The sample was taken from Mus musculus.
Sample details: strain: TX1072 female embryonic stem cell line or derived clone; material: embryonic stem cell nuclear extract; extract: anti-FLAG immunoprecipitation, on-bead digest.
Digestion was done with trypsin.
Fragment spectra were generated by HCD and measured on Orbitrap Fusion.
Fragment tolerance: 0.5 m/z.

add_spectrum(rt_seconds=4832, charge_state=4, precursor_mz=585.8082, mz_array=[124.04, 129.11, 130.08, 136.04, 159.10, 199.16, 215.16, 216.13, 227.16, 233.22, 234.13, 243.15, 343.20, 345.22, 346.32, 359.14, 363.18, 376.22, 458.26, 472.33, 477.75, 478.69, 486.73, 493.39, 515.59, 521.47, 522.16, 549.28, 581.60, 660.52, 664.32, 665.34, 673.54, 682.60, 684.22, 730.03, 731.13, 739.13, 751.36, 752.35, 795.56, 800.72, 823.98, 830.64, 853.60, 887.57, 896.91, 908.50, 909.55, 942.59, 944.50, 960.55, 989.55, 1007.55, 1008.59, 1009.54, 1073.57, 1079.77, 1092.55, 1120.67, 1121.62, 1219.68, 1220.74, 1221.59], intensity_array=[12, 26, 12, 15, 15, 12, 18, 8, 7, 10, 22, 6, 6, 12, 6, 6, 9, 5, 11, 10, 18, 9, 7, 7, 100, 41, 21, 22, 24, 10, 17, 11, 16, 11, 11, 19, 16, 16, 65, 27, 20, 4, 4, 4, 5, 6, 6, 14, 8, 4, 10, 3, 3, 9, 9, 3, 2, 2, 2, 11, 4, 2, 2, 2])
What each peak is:
234.13 y2 +SK
363.18 y3 +E
549.28 y4 +W
664.32 y5 +D
751.36 y6 +S
376.22 y6++
1092.55 y9 +DLI
800.72 y13++
243.15 b2 +EL
1007.55 b8
1120.67 b9 +L
682.60 b11++ +KD
739.13 b12++ +L
795.56 b13++ +I
129.11 y1-H2O
345.22 y3-H2O
960.55 y8-NH3
673.54 b11-H2O++
730.03 b12-H2O++
887.57 b15-H2O++
215.16 a2
472.33 a4
581.60 p-H2O++++
159.10 imm W
752.35 y6 iso1
1121.62 b9 iso1
Likeliest peptide: ELEKQIEHLKDLISDWESK (0.99)
PTMs: none | Chemical formula: C104H166N26O35 | Explained intensity: 48% | Protein match: Microtubule-actin cross-linking factor 1, isoforms 1/2/3/4 (Macf1, Q9QXZ0) | Location: 4323-4341 | Taxon: Mus musculus | Observed mass: 2339.204 Da | Order taken from the database: E1-L2, E3-I6, E7-H8, S18-K19